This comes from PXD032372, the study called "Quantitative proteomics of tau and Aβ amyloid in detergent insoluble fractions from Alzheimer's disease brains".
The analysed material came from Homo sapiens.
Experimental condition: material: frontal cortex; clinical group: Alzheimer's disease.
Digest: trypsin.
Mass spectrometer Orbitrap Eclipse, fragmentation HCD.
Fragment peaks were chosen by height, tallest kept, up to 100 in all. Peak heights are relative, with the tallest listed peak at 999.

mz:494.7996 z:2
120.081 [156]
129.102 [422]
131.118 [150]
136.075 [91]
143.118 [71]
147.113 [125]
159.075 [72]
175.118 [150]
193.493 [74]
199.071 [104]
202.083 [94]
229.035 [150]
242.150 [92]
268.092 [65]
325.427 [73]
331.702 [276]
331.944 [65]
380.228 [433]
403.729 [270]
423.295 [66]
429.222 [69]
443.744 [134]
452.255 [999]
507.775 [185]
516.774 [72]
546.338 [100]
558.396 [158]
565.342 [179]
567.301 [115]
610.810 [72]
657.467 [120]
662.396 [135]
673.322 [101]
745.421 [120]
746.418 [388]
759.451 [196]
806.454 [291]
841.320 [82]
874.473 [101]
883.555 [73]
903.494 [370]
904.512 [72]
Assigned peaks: 175.118 = y_1 | 331.702 = y_6++ | 380.228 = y_7++ | 565.342 = y_5 | 662.396 = y_6 | 759.451 = y_7
Call: KTPPPVPPR (98%)
Modified residues: none; Molecular formula: C46H77N13O11; Backbone bonds with an ion: 4 of 8; Precursor neutral mass: 987.585 Da; Order taken from the database: K1-T2, P5-P8